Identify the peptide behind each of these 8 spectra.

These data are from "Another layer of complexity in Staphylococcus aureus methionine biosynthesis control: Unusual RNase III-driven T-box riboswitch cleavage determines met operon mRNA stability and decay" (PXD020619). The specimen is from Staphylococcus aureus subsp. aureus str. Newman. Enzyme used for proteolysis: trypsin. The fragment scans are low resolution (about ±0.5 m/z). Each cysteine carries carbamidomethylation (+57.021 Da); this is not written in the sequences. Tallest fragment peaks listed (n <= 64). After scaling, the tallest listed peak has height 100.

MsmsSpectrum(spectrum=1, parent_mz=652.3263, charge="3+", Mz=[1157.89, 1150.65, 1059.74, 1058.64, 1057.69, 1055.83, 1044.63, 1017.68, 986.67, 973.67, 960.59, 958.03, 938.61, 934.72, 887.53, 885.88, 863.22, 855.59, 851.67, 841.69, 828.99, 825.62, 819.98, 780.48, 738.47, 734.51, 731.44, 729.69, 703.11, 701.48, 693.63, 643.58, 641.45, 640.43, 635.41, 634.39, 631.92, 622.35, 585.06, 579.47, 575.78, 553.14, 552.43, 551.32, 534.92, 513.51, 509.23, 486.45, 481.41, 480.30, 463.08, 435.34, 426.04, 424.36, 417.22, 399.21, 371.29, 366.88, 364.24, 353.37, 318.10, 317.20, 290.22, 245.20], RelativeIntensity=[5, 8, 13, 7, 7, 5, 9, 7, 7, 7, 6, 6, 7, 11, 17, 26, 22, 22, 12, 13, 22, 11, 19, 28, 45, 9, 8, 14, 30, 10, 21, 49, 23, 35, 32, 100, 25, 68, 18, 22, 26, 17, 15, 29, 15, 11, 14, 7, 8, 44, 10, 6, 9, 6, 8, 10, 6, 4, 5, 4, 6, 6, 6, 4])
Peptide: IVICASTGNTSASAAAYAAR
Est. probability: 90%
Modified residues: only the fixed ones
Formula: C81H135N25O29S
Explained intensity: 37%
Backbone bonds with an ion: 10 of 19
Species: Staphylococcus aureus
Measured neutral mass: 1953.957 Da
Residues whose order the peaks leave open: I1-C4, A5-T10, A19-R20
Fragment ions: y3+ 317.20; y4+ 480.30; y4+ isotope 481.41; b4+ 486.45; b10++ 509.23; y5+ 551.32; b11++ 553.14; b12-H2O++ 579.47; y6+ 622.35; b13++ 631.92; b15++ 703.11; b16++ 738.47; y8+ 780.48; b17++ 819.98; b18++ 855.59; y10+ 938.61; b10+ 1017.68

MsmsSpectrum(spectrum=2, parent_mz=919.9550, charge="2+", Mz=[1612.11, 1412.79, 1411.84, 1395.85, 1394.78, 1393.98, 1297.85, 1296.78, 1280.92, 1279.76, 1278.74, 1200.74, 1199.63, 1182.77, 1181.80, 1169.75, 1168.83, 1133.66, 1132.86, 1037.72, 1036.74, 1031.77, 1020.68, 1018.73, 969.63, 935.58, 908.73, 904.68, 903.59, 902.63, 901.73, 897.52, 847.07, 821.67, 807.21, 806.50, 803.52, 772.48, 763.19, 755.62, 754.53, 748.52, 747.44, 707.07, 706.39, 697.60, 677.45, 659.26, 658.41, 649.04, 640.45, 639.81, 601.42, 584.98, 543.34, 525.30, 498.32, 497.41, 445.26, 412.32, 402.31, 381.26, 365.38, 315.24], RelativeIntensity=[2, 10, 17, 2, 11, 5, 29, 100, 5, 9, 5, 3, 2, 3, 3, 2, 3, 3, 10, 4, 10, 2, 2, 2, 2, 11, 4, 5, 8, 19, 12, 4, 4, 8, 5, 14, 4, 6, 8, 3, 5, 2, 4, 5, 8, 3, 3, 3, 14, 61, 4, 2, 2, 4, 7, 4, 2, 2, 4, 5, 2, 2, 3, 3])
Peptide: GGISIDPYTNYGRPNSK
Est. probability: 99%
Modified residues: none
Formula: C80H123N23O27
Explained intensity: 68%
Backbone bonds with an ion: 11 of 16
Species: Staphylococcus aureus
Measured neutral mass: 1837.895 Da
Residues whose order the peaks leave open: G1-I3, P14-K17
Fragment ions: b4+ 315.24; y4+ 445.26; b6-H2O+ 525.30; b6+ 543.34; y5+ 601.42; y11++ 649.04; y6+ 658.41; y6+ isotope 659.26; y12++ 706.39; y13++ 763.19; y14++ 806.50; y7+ 821.67; y8+ 935.58; y9+ 1036.74; y9+ isotope 1037.72; y10+ 1199.63; y11-H2O+ 1278.74; y11-NH3+ 1279.76; y11-NH3+ isotope 1280.92; y11+ 1296.78; y11+ isotope 1297.85; b13+ 1394.78; b13+ isotope 1395.85; y12+ 1411.84; y12+ isotope 1412.79

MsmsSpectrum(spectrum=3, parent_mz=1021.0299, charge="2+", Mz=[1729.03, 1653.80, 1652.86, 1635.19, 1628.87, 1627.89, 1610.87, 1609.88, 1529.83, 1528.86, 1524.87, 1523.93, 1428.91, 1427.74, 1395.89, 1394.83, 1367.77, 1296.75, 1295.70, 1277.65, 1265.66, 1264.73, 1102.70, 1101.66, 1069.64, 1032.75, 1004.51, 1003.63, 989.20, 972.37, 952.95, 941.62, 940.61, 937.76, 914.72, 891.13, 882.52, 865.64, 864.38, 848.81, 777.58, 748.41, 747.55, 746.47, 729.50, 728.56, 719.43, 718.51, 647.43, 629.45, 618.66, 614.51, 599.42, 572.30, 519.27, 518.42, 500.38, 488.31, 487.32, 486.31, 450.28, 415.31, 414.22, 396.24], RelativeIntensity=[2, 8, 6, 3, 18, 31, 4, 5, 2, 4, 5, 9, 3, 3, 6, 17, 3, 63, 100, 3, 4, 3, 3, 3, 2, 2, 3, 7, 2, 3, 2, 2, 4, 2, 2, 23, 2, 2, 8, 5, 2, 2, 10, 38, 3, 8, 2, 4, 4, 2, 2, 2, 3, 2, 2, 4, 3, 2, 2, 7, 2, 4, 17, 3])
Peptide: FLKEEVPEEYYTVPLGK
Est. probability: 99%
Modified residues: none
Formula: C97H145N19O29
Explained intensity: 82%
Backbone bonds with an ion: 11 of 16
Species: Staphylococcus aureus
Measured neutral mass: 2040.045 Da
Residues whose order the peaks leave open: F1-L2, P7-E8, P14-K17
Fragment ions: y4+ 414.22; y4+ isotope 415.31; b4-H2O+ 500.38; b4+ 518.42; b4+ isotope 519.27; y6+ 614.51; b5-H2O+ 629.45; b5+ 647.43; a6+ 718.51; b6-H2O+ 728.56; b6+ 746.47; b6+ isotope 747.55; y7+ 777.58; y15++ 891.13; y8+ 940.61; y8+ isotope 941.62; y9+ 1069.64; b9+ 1101.66; b10+ 1264.73; y11-H2O+ 1277.65; y11+ 1295.70; y11+ isotope 1296.75; y12+ 1394.83; y12+ isotope 1395.89; b11+ 1427.74; y13+ 1523.93; y13+ isotope 1524.87; b12+ 1528.86; b12+ isotope 1529.83; b13-H2O+ 1609.88; b13+ 1627.89; b13+ isotope 1628.87; y14+ 1652.86; y14+ isotope 1653.80

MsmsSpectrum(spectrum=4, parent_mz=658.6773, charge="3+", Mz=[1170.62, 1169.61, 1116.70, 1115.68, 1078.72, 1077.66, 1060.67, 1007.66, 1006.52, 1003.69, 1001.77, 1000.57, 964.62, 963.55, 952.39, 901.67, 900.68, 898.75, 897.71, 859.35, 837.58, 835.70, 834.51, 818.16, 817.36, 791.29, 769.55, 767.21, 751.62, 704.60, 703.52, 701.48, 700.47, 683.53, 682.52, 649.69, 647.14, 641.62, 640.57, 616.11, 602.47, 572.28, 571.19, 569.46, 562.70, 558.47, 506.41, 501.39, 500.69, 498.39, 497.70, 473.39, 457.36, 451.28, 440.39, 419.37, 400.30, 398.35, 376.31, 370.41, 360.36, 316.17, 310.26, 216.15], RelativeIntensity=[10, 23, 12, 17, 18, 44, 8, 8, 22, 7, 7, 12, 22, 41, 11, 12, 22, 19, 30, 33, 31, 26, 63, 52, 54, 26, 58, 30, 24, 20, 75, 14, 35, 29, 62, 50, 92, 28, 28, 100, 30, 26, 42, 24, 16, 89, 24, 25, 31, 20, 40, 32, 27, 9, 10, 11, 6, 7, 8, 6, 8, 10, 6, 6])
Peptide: RQINGLSKNEMTELANR
Est. probability: 99%
Modified residues: none
Formula: C80H140N28O28S
Explained intensity: 48%
Backbone bonds with an ion: 11 of 16
Measured neutral mass: 1973.010 Da
Residues whose order the peaks leave open: R1-I3, N4-G5, A15-R17
Fragment ions: y3+ 360.36; a3+ 370.41; b3+ 398.35; b8-H2O++ 440.39; y4+ 473.39; b13+++ 501.39; b9++ 506.41; b5+ 569.46; b10++ 571.19; y5+ 602.47; y11++ 647.14; b6+ 682.52; b6+ isotope 683.53; y6+ 703.52; y6+ isotope 704.60; b13++ or b7-H2O+ 751.62; b7+ 769.55; y7+ 834.51; y7+ isotope 835.70; b8+ 897.71; b8+ isotope 898.75; b16++ or y16-H2O++ 900.68; y8+ 963.55; y8+ isotope 964.62; y9-NH3+ 1060.67; y9+ 1077.66; y9+ isotope 1078.72

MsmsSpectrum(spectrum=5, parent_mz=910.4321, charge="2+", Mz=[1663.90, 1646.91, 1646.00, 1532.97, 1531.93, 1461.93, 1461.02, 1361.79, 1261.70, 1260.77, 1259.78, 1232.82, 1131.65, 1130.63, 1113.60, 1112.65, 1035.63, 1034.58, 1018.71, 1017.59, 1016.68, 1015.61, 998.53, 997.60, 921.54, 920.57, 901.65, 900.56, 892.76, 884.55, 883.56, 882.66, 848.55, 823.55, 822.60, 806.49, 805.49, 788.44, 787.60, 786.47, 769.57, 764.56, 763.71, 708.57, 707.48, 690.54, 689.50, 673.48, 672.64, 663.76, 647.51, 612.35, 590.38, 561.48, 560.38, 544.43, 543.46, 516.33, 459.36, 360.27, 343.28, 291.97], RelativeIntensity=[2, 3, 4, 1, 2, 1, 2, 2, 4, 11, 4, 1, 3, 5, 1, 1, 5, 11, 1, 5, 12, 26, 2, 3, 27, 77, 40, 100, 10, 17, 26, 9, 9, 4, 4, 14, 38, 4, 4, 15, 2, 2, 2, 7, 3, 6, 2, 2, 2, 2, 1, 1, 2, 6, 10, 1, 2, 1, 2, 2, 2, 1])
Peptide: LYQREDDNPETVANR
Est. probability: 99%
Modified residues: none
Formula: C75H118N24O29
Explained intensity: 80%
Backbone bonds with an ion: 12 of 14
Species: Staphylococcus aureus
Measured neutral mass: 1818.850 Da
Residues whose order the peaks leave open: L1-Q3
Fragment ions: y3+ 360.27; y4+ 459.36; y5+ 560.38; y6+ 689.50; b5+ 690.54; y12++ 708.57; y7-NH3+ 769.57; y7+ 786.47; b6+ 805.49; b6+ isotope 806.49; b14++ 823.55; y8-H2O+ 882.66; y8-NH3+ 883.56; y8-NH3+ isotope 884.55; y8+ 900.56; b7+ 920.57; b7+ isotope 921.54; y9-H2O+ 997.60; y9+ 1015.61; y9+ isotope 1016.68; b8+ 1034.58; b8+ isotope 1035.63; y10-H2O+ 1112.65; y10+ 1130.63; b9+ 1131.65; y11+ 1259.78; b10+ 1260.77; b10+ isotope 1261.70; b11+ 1361.79; b13+ 1531.93; b13+ isotope 1532.97; b14+ 1646.00; b14+ isotope 1646.91

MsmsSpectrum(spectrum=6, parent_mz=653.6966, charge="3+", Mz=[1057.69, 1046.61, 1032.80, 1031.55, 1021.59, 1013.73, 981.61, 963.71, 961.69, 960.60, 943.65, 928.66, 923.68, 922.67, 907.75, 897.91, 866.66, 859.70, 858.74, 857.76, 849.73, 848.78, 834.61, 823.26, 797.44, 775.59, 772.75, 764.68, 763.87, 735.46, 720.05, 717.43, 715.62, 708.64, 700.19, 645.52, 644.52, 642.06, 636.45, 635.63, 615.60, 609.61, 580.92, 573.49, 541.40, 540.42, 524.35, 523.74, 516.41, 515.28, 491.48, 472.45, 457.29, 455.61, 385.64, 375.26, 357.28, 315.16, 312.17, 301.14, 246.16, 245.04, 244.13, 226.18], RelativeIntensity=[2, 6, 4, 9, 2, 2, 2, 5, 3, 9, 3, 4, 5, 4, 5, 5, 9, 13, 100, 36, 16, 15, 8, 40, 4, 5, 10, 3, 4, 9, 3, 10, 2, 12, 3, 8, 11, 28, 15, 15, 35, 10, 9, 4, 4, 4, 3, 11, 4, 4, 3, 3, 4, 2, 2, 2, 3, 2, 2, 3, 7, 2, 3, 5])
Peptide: DKATQLGTIANETIKEVK
Est. probability: 99%
Modified residues: none
Formula: C84H147N23O30
Explained intensity: 57%
Backbone bonds with an ion: 10 of 17
Species: Staphylococcus aureus
Measured neutral mass: 1958.068 Da
Residues whose order the peaks leave open: L6-I9, N11-E12, T13-K15, V17-K18
Fragment ions: b2-H2O+ 226.18; b2+ 244.13; y2+ 246.16; b3+ 315.16; y3-H2O+ 357.28; y3+ 375.26; y17+++ 615.60; y13++ 708.64; y6+ 717.43; y14++ 772.75; b8-H2O+ 797.44; y15++ 823.26; b16-H2O++ or b16-NH3++ 848.78; y16-H2O++ 849.73; b16++ 857.76; y16++ 858.74; y17++ 922.67; b9+ 928.66; y8+ 960.60; y8+ isotope 961.69; y9+ 1031.55

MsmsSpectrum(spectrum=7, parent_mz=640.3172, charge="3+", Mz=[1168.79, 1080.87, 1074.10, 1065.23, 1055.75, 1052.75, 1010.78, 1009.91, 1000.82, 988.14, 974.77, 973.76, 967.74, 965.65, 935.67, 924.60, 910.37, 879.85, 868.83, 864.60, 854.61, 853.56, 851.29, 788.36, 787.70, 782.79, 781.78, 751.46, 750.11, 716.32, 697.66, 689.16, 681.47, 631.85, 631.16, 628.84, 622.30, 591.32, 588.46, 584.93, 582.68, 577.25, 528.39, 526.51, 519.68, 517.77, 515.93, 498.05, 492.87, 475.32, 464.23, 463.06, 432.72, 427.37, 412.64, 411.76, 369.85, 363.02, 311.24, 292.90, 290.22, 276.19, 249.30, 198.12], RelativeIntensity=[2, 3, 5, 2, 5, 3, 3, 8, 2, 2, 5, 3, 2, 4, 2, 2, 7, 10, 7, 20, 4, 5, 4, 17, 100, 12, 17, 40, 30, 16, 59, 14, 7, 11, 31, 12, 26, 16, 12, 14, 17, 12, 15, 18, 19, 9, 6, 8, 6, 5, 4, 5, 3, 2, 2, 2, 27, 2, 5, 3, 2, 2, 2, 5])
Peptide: QAREDVNNGAIYINGER
Est. probability: 90%
Modified residues: none
Formula: C79H127N27O29
Explained intensity: 18%
Backbone bonds with an ion: 5 of 16
Species: Staphylococcus aureus
Measured neutral mass: 1917.930 Da
Residues whose order the peaks leave open: Q1-G9, N14-R17
Fragment ions: y4+ 475.32; b9++ 492.87; b10++ 528.39; b11++ 584.93; y5+ 588.46; b6-H2O+ 681.47; y6+ 751.46; y7+ 864.60; y8+ 935.67; b10+ 1055.75; b11+ 1168.79

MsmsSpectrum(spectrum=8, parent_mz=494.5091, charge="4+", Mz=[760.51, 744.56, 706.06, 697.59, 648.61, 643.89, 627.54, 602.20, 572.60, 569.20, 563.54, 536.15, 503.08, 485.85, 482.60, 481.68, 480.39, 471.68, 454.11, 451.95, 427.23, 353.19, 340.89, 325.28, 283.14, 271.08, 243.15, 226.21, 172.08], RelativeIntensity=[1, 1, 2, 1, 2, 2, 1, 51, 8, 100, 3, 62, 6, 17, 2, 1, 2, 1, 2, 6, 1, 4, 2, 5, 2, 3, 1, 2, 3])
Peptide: GNVVVFHANKNDDYVKR
Est. probability: 90%
Modified residues: none
Formula: C87H135N27O26
Explained intensity: 79%
Backbone bonds with an ion: 6 of 16
Measured neutral mass: 1974.007 Da
Residues whose order the peaks leave open: G1-N2, H7-D13, Y14-R17
Fragment ions: b2+ 172.08; b3+ 271.08; b4-NH3+ 353.19; y11+++ 454.11; y12+++ 503.08; y13+++ 536.15; y14+++ 569.20; y15+++ 602.20; b13++ 706.06